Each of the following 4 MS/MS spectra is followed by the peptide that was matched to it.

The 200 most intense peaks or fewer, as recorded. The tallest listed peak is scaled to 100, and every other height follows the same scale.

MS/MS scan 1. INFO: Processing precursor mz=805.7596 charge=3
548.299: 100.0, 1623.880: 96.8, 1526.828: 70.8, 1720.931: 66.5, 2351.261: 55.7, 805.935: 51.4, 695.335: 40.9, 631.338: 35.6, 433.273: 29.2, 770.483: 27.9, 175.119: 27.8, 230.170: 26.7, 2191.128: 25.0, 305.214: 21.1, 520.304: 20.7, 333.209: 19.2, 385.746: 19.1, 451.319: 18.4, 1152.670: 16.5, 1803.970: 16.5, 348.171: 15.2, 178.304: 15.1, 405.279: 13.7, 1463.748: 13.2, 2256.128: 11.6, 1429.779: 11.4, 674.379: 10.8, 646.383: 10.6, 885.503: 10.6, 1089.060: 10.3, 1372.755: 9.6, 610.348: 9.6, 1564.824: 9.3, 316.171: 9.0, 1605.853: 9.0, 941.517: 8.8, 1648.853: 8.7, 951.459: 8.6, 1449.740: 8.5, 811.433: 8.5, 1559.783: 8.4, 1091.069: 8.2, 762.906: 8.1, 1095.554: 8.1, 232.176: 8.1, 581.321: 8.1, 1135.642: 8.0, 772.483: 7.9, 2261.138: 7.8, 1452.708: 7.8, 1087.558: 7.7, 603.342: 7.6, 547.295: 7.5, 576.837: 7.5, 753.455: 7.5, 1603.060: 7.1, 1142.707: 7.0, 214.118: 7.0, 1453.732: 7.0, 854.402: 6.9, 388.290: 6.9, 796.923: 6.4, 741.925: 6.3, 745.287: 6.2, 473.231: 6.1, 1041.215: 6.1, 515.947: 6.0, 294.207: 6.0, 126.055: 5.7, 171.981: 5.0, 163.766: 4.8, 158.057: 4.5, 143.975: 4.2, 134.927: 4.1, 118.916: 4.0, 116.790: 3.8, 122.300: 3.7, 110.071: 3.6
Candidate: (+304.21)-QDM(+15.99)PPPGGYGPIDYK(+304.21)R
Match confidence: confident
Error: +0.8 ppm
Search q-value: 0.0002
Peak identities:
175.119	y1
305.214	cleaved tag
385.746	y3++
405.279	a1
433.273	b1
520.304	a2
548.299	b2
576.837	y7++
631.338	b3-CH4SO
695.335	b3
753.455	y3-NH3
770.483	y3
885.503	y4
1135.642	y7-NH3
1152.670	y7
1372.755	y9
1429.779	y10
1526.828	y11
1623.880	y12
1720.931	y13
1803.970	y14-CH4SO

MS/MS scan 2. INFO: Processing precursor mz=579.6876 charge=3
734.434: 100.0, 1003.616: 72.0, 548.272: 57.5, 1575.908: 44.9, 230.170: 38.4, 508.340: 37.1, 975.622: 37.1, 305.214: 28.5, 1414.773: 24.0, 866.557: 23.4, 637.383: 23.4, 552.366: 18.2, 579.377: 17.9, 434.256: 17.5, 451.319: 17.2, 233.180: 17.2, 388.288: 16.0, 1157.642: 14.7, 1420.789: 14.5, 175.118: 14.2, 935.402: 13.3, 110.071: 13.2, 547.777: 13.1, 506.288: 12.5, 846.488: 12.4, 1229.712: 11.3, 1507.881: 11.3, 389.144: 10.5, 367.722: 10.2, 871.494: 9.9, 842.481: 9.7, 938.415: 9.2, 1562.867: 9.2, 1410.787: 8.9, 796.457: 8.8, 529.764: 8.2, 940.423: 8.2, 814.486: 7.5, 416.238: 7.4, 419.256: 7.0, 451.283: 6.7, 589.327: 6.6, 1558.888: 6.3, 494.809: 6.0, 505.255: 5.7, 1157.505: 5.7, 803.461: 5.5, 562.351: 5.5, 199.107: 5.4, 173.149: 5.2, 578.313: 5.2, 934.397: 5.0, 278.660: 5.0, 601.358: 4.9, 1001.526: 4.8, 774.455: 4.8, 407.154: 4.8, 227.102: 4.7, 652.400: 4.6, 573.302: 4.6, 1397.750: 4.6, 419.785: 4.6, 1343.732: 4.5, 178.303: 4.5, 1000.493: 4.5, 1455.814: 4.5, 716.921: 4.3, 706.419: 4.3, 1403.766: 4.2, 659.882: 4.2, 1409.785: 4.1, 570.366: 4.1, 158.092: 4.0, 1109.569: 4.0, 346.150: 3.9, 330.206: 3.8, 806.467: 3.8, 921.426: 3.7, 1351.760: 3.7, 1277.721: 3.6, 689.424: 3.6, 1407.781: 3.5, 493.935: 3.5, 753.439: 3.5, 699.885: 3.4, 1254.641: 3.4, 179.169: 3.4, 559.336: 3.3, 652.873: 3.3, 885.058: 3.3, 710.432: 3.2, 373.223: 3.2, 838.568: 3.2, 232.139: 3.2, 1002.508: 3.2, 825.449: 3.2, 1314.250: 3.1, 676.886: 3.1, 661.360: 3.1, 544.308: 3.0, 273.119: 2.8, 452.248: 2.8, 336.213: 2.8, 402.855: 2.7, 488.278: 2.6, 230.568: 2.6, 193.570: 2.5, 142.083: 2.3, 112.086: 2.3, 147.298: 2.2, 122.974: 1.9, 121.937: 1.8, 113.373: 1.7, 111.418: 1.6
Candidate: (+304.21)-EK(+304.21)HPEGK(+304.21)
Match confidence: confident
Error: +0.4 ppm
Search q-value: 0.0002
Peak identities:
110.071	H immonium
305.214	cleaved tag
367.722	y4++
434.256	b1
451.319	y1
508.340	y2
637.383	y3
652.400	y6++
734.434	y4
796.457	int. K(+304.21)HPE
838.568	a2
866.557	b2
871.494	y5
975.622	a3
1003.616	b3
1229.712	b5

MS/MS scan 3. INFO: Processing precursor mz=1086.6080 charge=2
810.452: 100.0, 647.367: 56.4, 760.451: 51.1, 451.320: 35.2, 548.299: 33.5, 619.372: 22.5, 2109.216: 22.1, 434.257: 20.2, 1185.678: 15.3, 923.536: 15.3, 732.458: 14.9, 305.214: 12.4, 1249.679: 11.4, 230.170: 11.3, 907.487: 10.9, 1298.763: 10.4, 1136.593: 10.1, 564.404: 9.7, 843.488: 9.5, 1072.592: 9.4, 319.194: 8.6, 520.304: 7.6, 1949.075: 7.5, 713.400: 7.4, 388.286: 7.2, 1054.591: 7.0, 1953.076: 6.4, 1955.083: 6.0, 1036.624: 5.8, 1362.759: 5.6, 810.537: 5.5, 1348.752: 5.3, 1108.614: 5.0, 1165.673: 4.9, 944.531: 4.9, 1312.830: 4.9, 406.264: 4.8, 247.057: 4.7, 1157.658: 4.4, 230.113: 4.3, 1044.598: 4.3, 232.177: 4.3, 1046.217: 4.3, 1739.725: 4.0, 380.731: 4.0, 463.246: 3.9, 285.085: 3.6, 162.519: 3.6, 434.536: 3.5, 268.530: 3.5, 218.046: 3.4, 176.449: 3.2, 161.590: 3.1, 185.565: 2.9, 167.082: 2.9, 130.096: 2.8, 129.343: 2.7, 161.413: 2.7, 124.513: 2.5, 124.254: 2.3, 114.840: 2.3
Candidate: [+304.2071]-ENVIM[+15.9949]TQILPC[+45.9877]IK[+304.2071]
Match confidence: fairly confident
Peak identities:
230.113	int. TQ
247.057	int. PC[+45.9877]
305.214	cleaved tag
406.264	a1
434.257	b1
451.320	y1
520.304	a2
548.299	b2
564.404	y2
619.372	a3
647.367	b3
713.400	y3
732.458	a4
760.451	b4
810.452	y4
843.488	b5-CH4SO
907.487	b5
923.536	y5
944.531	b6-CH4SO
1036.624	y6
1072.592	b7-CH4SO
1136.593	b7
1185.678	b8-CH4SO
1249.679	b8
1298.763	b9-CH4SO
1362.759	b9

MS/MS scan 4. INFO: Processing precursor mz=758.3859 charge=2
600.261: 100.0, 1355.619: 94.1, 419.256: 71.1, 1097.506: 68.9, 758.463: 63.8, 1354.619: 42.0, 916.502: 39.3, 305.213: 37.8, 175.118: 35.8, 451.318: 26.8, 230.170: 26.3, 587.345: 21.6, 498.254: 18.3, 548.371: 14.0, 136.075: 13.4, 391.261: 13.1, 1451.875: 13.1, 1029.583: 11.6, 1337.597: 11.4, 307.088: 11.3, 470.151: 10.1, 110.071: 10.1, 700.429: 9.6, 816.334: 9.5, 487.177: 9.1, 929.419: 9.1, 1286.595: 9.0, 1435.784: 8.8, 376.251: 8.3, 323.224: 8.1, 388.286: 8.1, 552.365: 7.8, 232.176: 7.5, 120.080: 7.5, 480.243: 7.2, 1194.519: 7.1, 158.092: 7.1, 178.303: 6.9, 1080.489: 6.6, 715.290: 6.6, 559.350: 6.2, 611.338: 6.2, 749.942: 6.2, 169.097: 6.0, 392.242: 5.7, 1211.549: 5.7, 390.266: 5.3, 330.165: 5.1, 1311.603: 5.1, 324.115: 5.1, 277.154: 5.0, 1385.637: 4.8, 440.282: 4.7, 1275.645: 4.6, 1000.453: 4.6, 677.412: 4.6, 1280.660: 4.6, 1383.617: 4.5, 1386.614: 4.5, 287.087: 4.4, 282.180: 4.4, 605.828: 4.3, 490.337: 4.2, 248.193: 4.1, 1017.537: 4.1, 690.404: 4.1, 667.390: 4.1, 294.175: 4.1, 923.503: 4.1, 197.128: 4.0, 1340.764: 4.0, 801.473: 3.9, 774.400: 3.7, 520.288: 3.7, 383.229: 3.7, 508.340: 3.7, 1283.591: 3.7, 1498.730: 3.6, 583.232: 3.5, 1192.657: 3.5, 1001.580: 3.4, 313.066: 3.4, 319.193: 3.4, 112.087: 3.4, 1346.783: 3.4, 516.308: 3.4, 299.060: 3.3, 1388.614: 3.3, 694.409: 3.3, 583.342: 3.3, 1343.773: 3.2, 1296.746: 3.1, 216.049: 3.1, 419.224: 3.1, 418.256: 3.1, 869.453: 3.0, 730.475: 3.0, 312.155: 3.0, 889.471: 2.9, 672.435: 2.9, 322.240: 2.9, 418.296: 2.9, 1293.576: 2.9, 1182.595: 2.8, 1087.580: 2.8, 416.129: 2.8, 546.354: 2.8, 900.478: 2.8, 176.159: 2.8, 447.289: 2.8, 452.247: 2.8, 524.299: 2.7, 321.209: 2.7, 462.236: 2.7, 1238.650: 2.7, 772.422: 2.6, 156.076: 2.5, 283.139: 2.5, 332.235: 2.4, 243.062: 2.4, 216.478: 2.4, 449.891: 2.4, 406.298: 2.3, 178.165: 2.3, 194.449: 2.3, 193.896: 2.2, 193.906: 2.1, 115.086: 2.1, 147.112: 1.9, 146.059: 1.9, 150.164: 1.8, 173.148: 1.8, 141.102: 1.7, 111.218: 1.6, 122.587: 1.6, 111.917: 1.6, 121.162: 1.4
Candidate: [+304.2071]-NPALTDIYC[+45.9877]R
Match confidence: fairly confident
Peak identities:
112.087	R-NH3 immonium
136.075	Y immonium
141.102	int. PA-CO
158.092	y1-NH3
169.097	int. PA
175.118	y1
277.154	int. IY
282.180	int. PAL
305.213	cleaved tag
307.088	y2-NH3
312.155	int. LTD-H2O
313.066	int. YC[+45.9877]
324.115	y2
330.165	int. LTD
383.229	int. PALT
391.261	a1
419.256	b1
470.151	y3-NH3
487.177	y3
498.254	int. PALTD
516.308	b2
559.350	a3
583.232	y4-NH3
587.345	b3
600.261	y4
611.338	int. PALTDI
672.435	a4
700.429	b4
715.290	y5
801.473	b5
816.334	y6
916.502	b6
929.419	y7
1000.453	y8
1029.583	b7
1080.489	y9-NH3
1097.506	y9
1192.657	b8

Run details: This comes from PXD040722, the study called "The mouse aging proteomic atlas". The sample comes from Mus musculus. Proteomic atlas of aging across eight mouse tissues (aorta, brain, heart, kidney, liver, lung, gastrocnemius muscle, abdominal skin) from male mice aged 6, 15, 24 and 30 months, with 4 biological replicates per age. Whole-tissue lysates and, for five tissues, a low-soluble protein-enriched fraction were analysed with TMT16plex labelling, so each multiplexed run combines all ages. Digestion: trypsin. Instrument = Orbitrap Fusion Lumos.